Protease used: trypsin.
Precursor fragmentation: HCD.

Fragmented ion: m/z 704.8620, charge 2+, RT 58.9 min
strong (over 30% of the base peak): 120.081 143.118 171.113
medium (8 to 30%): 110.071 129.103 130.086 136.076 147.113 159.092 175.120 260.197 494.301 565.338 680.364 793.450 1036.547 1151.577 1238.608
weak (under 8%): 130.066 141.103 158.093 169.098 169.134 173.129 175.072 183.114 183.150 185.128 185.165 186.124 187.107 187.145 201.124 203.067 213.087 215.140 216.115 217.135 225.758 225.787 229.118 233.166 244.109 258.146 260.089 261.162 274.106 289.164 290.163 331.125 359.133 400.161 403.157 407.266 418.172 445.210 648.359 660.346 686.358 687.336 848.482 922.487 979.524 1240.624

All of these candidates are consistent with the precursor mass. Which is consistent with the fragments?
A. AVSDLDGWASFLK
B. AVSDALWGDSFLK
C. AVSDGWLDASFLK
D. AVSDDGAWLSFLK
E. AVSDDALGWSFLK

The answer is C, AVSDGWLDASFLK. Matched b and y ions stand at 10 for A, 9 for B, 13 for C, 10 for D and 10 for E.

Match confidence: almost certain, 99%
Peak identities:
y1	147.11
y2	260.20
y3	407.27
y4	494.30
y5	565.34
y6	680.36
y7	793.45
y8	979.52
y9	1036.55
y10	1151.58
y11	1238.61
b2	171.11
b3	258.15
y1-H2O	129.10
y1-NH3	130.09
y12-H2O++	660.35
a2	143.12
int(VS-H2O)	169.10
int(SD-CO)	175.07
int(VS)	187.11
int(LD-CO)	201.12
int(SD)	203.07
int(GW-CO)	216.12
int(LD)	229.12
int(FL-CO)	233.17
int(GW)	244.11
int(SDG)	260.09
int(FL)	261.16
int(DAS)	274.11
F immonium	120.08
W immonium	159.09